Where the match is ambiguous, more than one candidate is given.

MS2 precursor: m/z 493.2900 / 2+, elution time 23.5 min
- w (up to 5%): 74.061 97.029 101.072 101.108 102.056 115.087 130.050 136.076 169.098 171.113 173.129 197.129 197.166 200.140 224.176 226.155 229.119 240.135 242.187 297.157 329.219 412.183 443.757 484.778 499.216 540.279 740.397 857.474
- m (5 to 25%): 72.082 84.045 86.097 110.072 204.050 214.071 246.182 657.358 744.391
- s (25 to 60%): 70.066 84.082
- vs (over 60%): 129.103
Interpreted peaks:
- y2, 246.182
- y6, 657.358
- y7, 744.391
- y8, 857.474
- b2, 242.187
- b3, 329.219
- b7, 740.397
- b2-H2O, 224.176
- a1, 101.108
- p-NH3^2+, 484.778
- int(PEGQ), 412.183
- int(PEGQK), 540.279
- imm. P, 70.066
- imm. V, 72.082
- imm. E-H2O, 84.045
- imm. K-NH3, 84.082
- imm. L/I, 86.097
- imm. Q, 101.072
- imm. E, 102.056
Possible identities:
  KLSPEGQKV (prob. 0.99)
Formula: C43H76N12O14
Calculated mass: 984.5604 Da
Precursor mass error: +5.1 ppm
Share of listed intensity explained: 50%
Backbone bonds with an ion: 4 of 8
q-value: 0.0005
Organism: Homo sapiens
Measured neutral mass: 984.565 Da

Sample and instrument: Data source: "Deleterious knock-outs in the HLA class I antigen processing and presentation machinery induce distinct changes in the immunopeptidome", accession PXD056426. Species of origin: Homo sapiens. Experimental condition: strain: HAP1; material: cultured cells; extract: HLA class I immunopeptides (W6/32 immunoprecipitation). Sample preparation did not include digestion with a protease. The instrument was Q Exactive HF, and the fragmentation method was HCD.